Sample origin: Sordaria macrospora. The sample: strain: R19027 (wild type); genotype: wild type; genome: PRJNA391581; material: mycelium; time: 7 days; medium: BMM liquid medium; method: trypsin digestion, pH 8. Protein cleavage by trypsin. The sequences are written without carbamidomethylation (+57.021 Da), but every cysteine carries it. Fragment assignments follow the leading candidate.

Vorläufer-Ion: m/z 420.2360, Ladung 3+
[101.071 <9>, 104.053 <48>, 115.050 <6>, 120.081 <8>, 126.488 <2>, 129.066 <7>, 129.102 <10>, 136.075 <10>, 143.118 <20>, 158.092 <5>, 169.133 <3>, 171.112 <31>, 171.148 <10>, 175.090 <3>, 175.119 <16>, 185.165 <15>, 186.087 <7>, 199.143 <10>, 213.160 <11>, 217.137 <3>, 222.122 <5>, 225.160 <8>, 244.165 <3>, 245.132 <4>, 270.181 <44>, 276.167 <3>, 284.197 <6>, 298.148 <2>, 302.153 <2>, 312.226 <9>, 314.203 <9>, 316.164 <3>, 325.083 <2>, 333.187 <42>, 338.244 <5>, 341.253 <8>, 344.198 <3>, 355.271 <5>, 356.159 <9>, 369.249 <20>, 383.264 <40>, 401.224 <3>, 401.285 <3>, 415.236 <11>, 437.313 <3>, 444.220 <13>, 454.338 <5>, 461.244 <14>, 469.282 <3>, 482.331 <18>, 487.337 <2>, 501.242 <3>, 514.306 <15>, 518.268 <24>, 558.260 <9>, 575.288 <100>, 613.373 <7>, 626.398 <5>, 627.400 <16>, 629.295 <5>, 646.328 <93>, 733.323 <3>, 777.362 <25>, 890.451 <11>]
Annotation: 175.12 y1; 276.17 y2; 333.19 y3; 461.24 y4; 518.27 y5; 575.29 y6; 646.33 y7; 777.36 y8; 890.45 y9; 171.11 b2; 270.18 b3; 369.25 b4; 482.33 b5; 613.37 b6; 158.09 y1-17; 316.16 y3-17; 444.22 y4-17; 222.12 y4-18^2; 501.24 y5-17; 558.26 y6-17; 629.30 y7-17; 143.12 a2; 341.25 a4; 454.34 a5; 115.05 internal-GG; 129.07 internal-AG; 171.15 internal-VV-28; 185.17 internal-VL-28; 186.09 internal-GQ; 199.14 internal-VV; 213.16 internal-VL; 217.14 internal-LM-28; 245.13 internal-LM; 312.23 internal-VVL; 344.20 internal-VLM; 383.26 internal-AVVL; 415.24 internal-VLMA; 101.07 imm. Q; 104.05 imm. M
Likeliest peptide: VAVVLMAGGQGTR (very strong)
Modified residues: none; Molecular formula: C53H95N17O16S; Calculated monoisotopic mass: 1257.6863 Da; Matched intensity: 84%; Bonds covered: 11 of 12; Observed mass: 1257.686 Da